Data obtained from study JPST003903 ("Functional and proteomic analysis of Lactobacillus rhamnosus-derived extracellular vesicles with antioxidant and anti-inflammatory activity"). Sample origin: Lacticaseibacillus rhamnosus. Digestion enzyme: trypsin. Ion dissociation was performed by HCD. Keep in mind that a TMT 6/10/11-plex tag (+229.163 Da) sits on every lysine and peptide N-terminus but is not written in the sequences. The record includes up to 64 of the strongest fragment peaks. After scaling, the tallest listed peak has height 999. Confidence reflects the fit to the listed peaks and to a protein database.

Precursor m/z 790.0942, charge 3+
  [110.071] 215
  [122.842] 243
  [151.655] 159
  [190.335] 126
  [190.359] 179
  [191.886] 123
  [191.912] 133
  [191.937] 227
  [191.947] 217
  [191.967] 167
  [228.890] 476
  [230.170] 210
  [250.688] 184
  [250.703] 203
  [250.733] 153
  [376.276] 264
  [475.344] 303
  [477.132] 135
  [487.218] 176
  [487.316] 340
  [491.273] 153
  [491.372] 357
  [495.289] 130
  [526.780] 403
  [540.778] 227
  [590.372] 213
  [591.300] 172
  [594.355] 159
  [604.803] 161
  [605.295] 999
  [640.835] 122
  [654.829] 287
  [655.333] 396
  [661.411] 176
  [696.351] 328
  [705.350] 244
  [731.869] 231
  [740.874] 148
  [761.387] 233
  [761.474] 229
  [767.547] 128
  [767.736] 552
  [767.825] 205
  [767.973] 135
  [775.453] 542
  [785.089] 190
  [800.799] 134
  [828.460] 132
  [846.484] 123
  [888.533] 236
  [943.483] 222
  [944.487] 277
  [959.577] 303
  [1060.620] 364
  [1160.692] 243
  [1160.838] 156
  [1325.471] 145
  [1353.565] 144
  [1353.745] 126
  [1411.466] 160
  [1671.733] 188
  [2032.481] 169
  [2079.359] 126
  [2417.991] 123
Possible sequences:
1. GAHVFSN[Deamidated]HEVTAINADVK [98%]
Modified residues: deamidation on N7; Chemical formula: C99[13C]8H168N26[15N]2O32; Theoretical neutral mass: 2367.2589 Da; Error: +0.8 ppm; Matched intensity: 43%; Bond coverage: 14 of 17; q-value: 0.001; Source protein: FAD-dependent oxidoreductase (E6L36_12780, A0A508YYN2); Organism: Lacticaseibacillus rhamnosus; Residues the ladder does not order: G1-H3, F5-S6
Fragment annotation:
- 605.295: b9++
- 775.453: y5+
- 655.333: b10++ 13C
- 1060.620: y8+
- 696.351: b11-H2O++
- 959.577: y7+
- 475.344: y2+
- 654.829: b10++
- 376.276: y1+
- 705.350: b11++
- 888.533: y6+
- 731.869: b12-H2O++
- 540.778: b8++
- 943.483: b7+
- 110.071: H immonium
- 590.372: y3+
- 230.170: whole tag
- 661.411: y4+
- 594.355: b4+
- 740.874: b12++
- 828.460: b6+
- 495.289: b3+